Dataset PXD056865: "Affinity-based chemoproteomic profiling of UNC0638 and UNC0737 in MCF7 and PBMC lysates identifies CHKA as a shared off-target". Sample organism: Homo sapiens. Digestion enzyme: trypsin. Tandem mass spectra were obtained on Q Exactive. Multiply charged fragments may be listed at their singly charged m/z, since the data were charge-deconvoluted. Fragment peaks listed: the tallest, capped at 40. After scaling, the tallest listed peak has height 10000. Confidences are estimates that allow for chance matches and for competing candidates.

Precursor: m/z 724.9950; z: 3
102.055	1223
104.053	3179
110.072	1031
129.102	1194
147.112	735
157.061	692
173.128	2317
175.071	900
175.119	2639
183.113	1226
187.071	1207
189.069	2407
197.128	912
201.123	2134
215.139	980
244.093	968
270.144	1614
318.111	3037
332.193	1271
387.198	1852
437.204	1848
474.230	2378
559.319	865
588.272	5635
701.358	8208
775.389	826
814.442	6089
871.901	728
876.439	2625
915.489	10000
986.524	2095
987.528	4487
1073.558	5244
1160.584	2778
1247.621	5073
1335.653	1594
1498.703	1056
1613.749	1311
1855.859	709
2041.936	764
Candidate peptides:
  MGEIEDGEADHITTDVQGQK - 99%
Intensity explained: 24%; Backbone bonds with an ion: 11 of 19; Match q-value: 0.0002; Protein match: Inositol polyphosphate 4-phosphatase type II (INPP4B, O15327); Position in protein: 186-205; Organism: Homo sapiens; Measured neutral mass: 2171.963 Da; Order taken from the database: G7-I12, T14-D15, V16-Q17, G18-Q19
Explained peaks:
  102.055 immonium E
  104.053 immonium M
  110.072 immonium H
  129.102 y1-H2O
  147.112 y1
  189.069 b2
  318.111 b3
  332.193 y3
  559.319 y5
  775.389 y7
  871.901 y16++
  876.439 y8
  1498.703 y14
  1613.749 y15
  1855.859 y17
  2041.936 y19